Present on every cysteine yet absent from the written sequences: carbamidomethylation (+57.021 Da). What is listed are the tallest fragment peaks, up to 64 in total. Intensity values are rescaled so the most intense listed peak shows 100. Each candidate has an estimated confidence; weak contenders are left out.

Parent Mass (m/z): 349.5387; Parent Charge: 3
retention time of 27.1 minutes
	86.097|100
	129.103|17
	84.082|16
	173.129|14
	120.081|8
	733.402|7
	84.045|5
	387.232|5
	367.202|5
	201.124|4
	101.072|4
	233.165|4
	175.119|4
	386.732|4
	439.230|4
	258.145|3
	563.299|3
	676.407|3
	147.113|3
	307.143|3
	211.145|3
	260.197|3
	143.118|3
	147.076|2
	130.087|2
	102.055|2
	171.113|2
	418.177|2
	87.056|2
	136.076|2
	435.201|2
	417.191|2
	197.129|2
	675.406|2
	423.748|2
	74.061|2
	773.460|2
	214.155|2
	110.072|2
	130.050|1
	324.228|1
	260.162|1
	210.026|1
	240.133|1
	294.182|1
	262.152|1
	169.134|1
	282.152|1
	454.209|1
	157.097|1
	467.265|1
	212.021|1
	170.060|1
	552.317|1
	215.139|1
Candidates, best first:
1. ISLGIKQCK (0.99)
PTMs: only the fixed ones | Chemical formula: C45H83N13O13S | Calculated mass: 1045.5954 Da | Error: -1.1 ppm | Intensity explained: 75% | Backbone bonds with an ion: 7 of 8 | Observed mass: 1045.594 Da | Residues whose order the peaks leave open: G4-I5
Peak identities: 74.06 is y1++; 84.05 is Q-NH3 immonium; 84.08 is K-NH3 immonium; 86.10 is L/I immonium; 101.07 is Q immonium; 129.10 is y1-H2O; 130.09 is y1-NH3; 143.12 is int(LG-CO); 147.11 is y1; 171.11 is int(LG); 173.13 is a2; 201.12 is b2; 240.13 is int(SLG-H2O); 258.15 is int(SLG); 282.15 is y4++; 307.14 is y2; 367.20 is y6++; 417.19 is y3-H2O; 418.18 is y3-NH3; 423.75 is y7++; 435.20 is y3; 467.27 is y8++; 563.30 is y4; 733.40 is y6

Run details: The proteins underwent trypsin digestion. Fragmentation: HCD; instrument: Q Exactive HF.